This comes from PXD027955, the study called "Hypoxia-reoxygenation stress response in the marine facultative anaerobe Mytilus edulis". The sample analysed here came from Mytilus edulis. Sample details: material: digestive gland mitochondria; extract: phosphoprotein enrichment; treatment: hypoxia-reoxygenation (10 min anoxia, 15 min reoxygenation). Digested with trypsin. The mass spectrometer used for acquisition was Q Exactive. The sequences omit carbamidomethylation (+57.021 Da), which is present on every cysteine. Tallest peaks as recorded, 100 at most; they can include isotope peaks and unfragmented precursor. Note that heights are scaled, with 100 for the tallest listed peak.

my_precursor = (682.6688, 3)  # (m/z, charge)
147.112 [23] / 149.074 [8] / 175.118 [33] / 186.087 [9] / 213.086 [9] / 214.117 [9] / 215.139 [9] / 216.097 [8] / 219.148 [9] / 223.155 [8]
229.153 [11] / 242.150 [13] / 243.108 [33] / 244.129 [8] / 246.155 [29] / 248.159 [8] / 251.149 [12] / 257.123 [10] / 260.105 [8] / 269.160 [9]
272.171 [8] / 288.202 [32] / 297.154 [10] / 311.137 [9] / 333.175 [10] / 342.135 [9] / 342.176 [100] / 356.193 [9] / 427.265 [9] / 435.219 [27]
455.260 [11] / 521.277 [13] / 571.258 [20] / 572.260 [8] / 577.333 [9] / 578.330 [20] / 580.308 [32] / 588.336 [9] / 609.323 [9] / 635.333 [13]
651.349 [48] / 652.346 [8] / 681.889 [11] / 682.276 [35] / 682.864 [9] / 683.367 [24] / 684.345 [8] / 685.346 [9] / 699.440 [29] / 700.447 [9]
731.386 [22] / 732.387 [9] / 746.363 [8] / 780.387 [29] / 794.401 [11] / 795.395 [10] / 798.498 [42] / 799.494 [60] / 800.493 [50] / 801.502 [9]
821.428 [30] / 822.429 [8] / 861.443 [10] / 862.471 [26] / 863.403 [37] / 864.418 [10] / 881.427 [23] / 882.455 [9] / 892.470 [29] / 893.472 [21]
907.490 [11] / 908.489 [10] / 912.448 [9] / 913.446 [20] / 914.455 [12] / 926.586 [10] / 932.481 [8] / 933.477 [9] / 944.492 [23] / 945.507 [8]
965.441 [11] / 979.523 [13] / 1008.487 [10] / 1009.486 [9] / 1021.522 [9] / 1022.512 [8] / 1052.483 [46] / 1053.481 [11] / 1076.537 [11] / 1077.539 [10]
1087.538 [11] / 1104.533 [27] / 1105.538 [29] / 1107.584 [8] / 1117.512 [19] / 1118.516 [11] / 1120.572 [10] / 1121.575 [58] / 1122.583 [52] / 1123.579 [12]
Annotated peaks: 147.112: y1+, 435.219: y4+, 635.333: y6+, 965.441: y9+, 1052.483: y10+, 251.149: b2+, 580.308: b5+, 651.349: b6+, 780.387: b7+, 881.427: b8+, 746.363: y7-NH3+, 223.155: a2+, 1053.481: y10+ iso1
Sequences that fit: {"HLTEVAETISSDQSISNSK": "99%"}
Modified residues: none | Theoretical neutral mass: 2044.9913 Da | Precursor error: -3.3 ppm | Intensity explained: 16% | Species: Mytilus edulis